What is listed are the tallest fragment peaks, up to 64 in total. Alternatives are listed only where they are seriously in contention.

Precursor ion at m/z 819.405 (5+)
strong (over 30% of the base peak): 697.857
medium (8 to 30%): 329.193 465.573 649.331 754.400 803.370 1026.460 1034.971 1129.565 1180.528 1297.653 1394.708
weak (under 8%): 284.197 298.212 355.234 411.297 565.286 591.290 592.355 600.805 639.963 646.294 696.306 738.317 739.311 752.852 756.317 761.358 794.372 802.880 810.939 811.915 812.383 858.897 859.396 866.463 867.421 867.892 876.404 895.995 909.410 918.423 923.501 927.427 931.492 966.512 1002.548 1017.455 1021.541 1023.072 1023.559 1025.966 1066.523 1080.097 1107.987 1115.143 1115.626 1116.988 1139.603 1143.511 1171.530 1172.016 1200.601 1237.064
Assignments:
329.193,y(3)+
591.290,y(5)+
803.370,y(7)+
1129.565,y(10)+
565.286,y(10)++
1200.601,y(11)+
600.805,y(11)++
1297.653,y(12)+
649.331,y(12)++
1394.708,y(13)+
697.857,y(13)++
465.573,y(13)+++
754.400,y(14)++
810.939,y(15)++
895.995,y(17)++
761.358,b(12)++
876.404,b(14)++
1034.971,b(17)++
1180.528,b(20)++
1237.064,b(21)++
738.317,b(6)-H2O+
739.311,b(6)-NH3+
696.306,b(11)-NH3++
752.852,b(12)-NH3++
802.880,b(13)-H2O++
867.892,b(14)-NH3++
918.423,b(15)-NH3++
1025.966,b(17)-H2O++
1026.460,b(17)-NH3++
1107.987,b(18)-NH3++
1143.511,b(19)-NH3++
1171.530,b(20)-H2O++
1172.016,b(20)-NH3++
284.197,GLI internal
355.234,AGLI internal
First choice: QHEDFVWLHDTLTETTDYAGLIIPPAPTKPDFDGPR (high)
Modified residues: none | Elemental formula: C187H274N46O58 | Theoretical neutral mass: 4091.9905 Da | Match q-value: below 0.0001 | Organism: Mus musculus

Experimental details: Sample: Mus musculus. Digestion: trypsin. Spectra were acquired by HCD fragmentation; the instrument was Orbitrap Exploris 480.